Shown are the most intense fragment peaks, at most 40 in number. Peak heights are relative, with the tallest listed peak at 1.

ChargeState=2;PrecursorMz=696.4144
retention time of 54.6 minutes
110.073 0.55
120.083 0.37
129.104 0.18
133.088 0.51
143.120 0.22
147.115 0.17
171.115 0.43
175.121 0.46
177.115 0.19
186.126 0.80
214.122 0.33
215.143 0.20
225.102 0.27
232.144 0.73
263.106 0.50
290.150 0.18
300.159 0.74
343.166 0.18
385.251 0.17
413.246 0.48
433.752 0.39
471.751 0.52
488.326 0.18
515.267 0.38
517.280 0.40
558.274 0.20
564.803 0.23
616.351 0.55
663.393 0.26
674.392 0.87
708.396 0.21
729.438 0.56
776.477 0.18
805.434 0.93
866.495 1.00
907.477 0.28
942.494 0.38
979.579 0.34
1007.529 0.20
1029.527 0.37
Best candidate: VAELIHLVGLDGR
Confidence in the match: 99%
Mods: none | Theoretical neutral mass: 1390.7932 Da | Precursor mass error: +15.1 ppm | Intensity explained: 47% | Observed mass: 1390.814 Da | Order taken from the database: V1-A2, G9-D11
Assignments: 866.495 (y8) | 300.159 (b3) | 232.144 (y2) | 729.438 (y7) | 110.073 (H immonium) | 616.351 (y6) | 413.246 (b4) | 175.121 (y1) | 171.115 (b2) | 517.280 (y5) | 433.752 (y8^2+) | 979.579 (y9) | 663.393 (b6) | 143.120 (a2) | 776.477 (b7) | 343.166 (GLDG internal) | 385.251 (a4)

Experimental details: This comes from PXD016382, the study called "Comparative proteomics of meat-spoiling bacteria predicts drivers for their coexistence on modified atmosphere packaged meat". Conditions of this sample: material: bacterial cells; medium: meat simulation medium; time: exponential growth phase. Proteins were cut into peptides with trypsin. Acquisition: HCD on Q Exactive HF-X.